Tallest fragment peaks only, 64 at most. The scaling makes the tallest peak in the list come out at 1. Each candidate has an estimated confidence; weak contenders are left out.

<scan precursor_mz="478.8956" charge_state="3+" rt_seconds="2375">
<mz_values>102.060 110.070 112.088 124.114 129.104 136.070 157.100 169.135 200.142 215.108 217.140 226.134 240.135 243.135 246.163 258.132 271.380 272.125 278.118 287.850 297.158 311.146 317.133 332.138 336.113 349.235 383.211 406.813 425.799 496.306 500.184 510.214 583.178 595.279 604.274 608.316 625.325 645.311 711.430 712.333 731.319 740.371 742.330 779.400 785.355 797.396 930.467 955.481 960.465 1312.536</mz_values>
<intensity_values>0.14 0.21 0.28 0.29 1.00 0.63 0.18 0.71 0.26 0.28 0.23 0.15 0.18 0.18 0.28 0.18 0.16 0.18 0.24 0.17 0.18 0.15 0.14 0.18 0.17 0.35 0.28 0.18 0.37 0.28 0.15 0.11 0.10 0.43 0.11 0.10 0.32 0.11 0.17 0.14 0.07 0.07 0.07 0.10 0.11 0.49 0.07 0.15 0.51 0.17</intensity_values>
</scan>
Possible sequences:
* LMTEYGDELAHR [good, 90%]
Molecular formula: C61H95N17O21S
Error: +2.8 ppm
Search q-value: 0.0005
Protein: Homoserine dehydrogenase (hom, P08499)
Protein positions: 36-47
Annotated peaks: 110.070 = imm(H), 112.088 = imm(R-17), 217.140 = a2, 240.135 = y4-17^2+, 383.211 = y3, 496.306 = y4, 608.316 = y5-17, 740.371 = y6, 779.400 = y7-18, 797.396 = y7, 960.465 = y8

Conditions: The sample was obtained from Corynebacterium glutamicum ATCC 13032. Protein cleavage by trypsin. These spectra were measured on TripleTOF 6600.